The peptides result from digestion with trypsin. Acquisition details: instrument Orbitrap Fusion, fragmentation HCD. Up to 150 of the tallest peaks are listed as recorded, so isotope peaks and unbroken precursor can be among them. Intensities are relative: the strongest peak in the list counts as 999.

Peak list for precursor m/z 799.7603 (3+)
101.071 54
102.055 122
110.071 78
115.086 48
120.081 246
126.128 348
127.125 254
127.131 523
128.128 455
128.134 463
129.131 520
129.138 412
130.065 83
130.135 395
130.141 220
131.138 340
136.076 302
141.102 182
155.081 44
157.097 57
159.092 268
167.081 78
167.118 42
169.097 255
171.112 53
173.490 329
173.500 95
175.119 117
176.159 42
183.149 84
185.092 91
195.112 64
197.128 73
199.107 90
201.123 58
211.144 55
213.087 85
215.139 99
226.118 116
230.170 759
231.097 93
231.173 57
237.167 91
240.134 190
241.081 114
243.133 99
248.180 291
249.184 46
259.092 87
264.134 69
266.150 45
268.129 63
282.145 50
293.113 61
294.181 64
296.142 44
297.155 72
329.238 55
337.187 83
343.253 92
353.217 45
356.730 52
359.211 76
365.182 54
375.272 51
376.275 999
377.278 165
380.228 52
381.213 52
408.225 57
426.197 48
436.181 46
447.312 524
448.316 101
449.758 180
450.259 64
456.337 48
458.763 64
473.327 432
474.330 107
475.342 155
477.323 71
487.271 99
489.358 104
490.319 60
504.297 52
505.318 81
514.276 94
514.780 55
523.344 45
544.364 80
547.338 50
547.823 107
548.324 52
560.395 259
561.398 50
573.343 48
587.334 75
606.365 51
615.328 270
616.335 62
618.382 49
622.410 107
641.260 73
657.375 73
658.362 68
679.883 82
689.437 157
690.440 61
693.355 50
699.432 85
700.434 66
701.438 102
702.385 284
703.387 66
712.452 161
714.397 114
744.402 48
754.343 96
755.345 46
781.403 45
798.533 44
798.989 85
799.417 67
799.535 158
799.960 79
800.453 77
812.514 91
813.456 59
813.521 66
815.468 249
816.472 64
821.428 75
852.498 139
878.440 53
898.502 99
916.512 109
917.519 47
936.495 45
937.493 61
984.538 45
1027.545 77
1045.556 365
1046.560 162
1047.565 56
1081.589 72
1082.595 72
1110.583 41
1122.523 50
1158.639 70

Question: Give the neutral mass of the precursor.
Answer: 2396.259 Da, found by subtracting 1.00728 from the m/z and multiplying the difference by 3.

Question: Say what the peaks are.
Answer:
376.275 → y1
447.312 → y2
560.395 → y3
689.437 → y4
852.498 → y5
1110.583 → y7
359.211 → b1
573.343 → b3
702.385 → b4
815.468 → b5
916.512 → b6
1045.556 → b7
1158.639 → b8
898.502 → b6-H2O
1027.545 → b7-H2O
102.055 → Imm-E
136.076 → Imm-Y
230.170 → whole tag
126.128 → reporter ion
127.125 → reporter ion
127.131 → reporter ion
128.128 → reporter ion
128.134 → reporter ion
129.131 → reporter ion
129.138 → reporter ion
130.135 → reporter ion
130.141 → reporter ion
131.138 → reporter ion
231.173 → whole tag isotope
377.278 → y1 isotope
448.316 → y2 isotope
561.398 → y3 isotope
690.440 → y4 isotope
703.387 → b4 isotope
816.472 → b5 isotope
917.519 → b6 isotope
1046.560 → b7 isotope
1047.565 → b7 2nd isotope

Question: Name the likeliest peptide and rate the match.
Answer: [TMT6plex]-EITEITEIEEEYEIAK[TMT6plex] - near certain

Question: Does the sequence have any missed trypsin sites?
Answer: No, none.